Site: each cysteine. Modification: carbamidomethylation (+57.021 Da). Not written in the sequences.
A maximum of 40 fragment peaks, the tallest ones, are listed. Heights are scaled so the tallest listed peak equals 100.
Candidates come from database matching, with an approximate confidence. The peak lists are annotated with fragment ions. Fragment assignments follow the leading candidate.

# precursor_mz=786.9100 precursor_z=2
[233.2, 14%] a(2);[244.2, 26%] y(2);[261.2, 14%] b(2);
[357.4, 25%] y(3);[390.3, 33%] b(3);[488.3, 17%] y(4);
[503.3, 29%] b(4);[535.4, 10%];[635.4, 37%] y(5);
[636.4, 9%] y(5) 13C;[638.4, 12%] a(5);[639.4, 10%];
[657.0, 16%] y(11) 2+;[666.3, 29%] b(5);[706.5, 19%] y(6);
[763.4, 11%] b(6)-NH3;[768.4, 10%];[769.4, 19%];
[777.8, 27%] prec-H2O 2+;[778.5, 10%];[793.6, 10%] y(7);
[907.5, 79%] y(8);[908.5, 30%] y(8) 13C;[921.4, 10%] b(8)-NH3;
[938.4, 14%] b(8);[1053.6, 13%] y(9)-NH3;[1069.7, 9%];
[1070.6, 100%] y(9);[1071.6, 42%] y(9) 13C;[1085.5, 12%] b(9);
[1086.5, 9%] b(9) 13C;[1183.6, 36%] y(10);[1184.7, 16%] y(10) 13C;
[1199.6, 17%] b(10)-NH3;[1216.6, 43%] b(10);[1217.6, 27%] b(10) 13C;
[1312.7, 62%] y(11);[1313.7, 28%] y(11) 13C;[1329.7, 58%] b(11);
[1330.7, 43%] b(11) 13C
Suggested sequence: FIELYNSAFMLPK
How sure: high, 99%
Mods: none
Elemental formula: C76H113N15O19S
Precursor error: -0.2 ppm
Explained intensity: 93%
Bond coverage: 10 of 12
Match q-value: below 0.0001
Source protein: SLIT-ROBO Rho GTPase-activating protein 1 (CGI_10021472, K1Q0J3)
Position in protein: 353-365

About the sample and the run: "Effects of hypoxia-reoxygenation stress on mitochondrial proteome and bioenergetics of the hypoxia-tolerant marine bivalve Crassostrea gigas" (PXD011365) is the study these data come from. Sample source (organism): Magallana gigas. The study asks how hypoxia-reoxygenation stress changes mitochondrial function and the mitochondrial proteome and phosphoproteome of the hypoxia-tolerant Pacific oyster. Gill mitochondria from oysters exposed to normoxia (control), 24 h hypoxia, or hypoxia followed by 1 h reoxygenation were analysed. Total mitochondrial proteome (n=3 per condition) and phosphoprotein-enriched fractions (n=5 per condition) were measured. Recorded for this sample: material: gill mitochondria; extract: phosphoprotein-enriched mitochondrial proteins. Enzyme: trypsin. Fragmentation used: CID. MS2 resolution: low (0.5 m/z tolerance).